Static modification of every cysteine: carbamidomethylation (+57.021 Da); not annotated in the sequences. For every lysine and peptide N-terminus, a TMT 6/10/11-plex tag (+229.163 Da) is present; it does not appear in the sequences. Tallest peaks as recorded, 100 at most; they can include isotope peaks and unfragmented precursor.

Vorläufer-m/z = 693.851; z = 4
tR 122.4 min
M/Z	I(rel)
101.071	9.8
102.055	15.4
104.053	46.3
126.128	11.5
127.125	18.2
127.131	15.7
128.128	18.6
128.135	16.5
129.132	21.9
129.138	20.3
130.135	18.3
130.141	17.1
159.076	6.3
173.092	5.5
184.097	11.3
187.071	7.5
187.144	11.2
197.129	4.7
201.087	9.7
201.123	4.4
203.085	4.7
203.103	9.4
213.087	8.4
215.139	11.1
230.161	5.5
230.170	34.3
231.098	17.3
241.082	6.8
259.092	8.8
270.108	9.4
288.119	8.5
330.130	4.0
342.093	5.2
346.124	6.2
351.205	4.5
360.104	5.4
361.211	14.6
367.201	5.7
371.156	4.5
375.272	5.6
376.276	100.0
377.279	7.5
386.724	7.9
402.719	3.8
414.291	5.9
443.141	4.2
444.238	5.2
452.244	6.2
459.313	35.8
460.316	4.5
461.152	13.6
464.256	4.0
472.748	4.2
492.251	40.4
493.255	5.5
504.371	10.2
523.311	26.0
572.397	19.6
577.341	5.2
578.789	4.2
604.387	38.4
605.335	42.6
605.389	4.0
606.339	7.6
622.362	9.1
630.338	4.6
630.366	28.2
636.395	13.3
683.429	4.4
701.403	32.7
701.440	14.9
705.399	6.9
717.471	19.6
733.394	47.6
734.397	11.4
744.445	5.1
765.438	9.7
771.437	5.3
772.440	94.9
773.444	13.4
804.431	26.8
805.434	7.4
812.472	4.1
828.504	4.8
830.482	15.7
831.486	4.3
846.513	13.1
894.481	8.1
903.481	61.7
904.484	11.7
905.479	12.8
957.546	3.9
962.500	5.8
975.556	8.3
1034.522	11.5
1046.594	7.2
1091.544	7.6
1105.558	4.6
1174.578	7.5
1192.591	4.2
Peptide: MMLQATGETITEDDIEELM[Oxidation]K, confident
Chemical formula: C111[13C]8H200N24[15N]2O42S3
Bond coverage: 14 of 19
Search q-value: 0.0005
Observed mass: 2771.375 Da
Order not fixed by the main ion series: I10-I15
Fragment assignments: immonium Q (101.071); immonium E (102.055); immonium M (104.053); reporter (126.128); reporter (127.125); reporter (127.131); reporter (128.128); reporter (128.135); reporter (129.132); reporter (129.138); reporter (130.135); reporter (130.141); intact tag (230.170); int(TGE-H2O) (270.108); int(TGE) (288.119); int(EDD-H2O) (342.093); int(TED) (346.124); int(EDD) (360.104); b1 (361.211); y1 (376.276); y1 M+1 (377.279); y2-CH4SO (459.313); y2-CH4SO M+1 (460.316); int(TEDD) (461.152); a2 (464.256); b2 (492.251); b2 M+1 (493.255); y2 (523.311); y3-CH4SO (572.397); a3 (577.341); b3 (605.335); b3 M+1 (606.339); y3 (636.395); y4-CH4SO (701.440); a4 (705.399); b4 (733.394); b4 M+1 (734.397); y4 (765.438); b5 (804.431); b5 M+1 (805.434); y5-CH4SO (830.482); y5-CH4SO M+1 (831.486); y5 (894.481); b6 (905.479); b7 (962.500); b8 (1091.544); y7-NH3 (1105.558); b9-H2O (1174.578); b9 (1192.591)

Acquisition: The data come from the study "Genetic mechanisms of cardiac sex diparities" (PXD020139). This one is from Mus musculus. Sample details: material: heart; mixed conditions: sexes and strains or genotypes in one TMT set; fraction: 3. Digestion was done with trypsin. MS/MS on Q Exactive HF, fragmentation by HCD.